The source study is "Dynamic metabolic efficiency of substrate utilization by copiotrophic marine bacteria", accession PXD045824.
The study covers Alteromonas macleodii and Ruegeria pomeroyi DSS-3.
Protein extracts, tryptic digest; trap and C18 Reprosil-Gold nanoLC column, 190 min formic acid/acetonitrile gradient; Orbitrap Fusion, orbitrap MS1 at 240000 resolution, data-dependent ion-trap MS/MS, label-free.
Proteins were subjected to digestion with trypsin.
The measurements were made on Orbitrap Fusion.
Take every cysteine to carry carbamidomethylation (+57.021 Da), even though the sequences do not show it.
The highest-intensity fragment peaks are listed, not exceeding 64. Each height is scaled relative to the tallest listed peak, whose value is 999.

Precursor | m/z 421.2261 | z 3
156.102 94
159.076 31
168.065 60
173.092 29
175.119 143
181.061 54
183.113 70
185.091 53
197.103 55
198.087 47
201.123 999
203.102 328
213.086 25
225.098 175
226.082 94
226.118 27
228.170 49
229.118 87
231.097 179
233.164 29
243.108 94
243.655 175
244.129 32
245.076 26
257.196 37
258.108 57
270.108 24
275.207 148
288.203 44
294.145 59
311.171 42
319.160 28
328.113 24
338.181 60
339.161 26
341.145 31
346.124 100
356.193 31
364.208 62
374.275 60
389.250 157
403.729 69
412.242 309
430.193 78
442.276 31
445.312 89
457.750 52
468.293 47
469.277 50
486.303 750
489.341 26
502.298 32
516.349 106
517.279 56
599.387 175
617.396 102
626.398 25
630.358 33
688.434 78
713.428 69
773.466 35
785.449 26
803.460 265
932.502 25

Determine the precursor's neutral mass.
Neutral mass = 3 × (m/z − 1.00728) = 1260.656 Da.

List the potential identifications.
DITEDATAAVKK [near certain, 99%]

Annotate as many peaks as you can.
a2	201.123
y8	803.460
y6-H2O	599.387
y2	275.207
y5	516.349
y6	617.396
internal TED	346.124
y4	445.312
b2	229.118
y7	688.434
y3	374.275
y10++	517.279
y9-H2O++	457.750
y2-H2O	257.196
internal ATA	244.129
internal ATA-H2O	226.118
y8-H2O	785.449
y9	932.502
internal TED-H2O	328.113

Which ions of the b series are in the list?
b2.

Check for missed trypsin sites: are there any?
The peptide has 1, after K11.

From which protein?
Phasin, PhaP (phaP, Q5LTW7, Ruegeria pomeroyi), residues 121 to 132.

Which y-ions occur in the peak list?
y2, y3, y4, y5, y6, y7, y8, y9 and y10.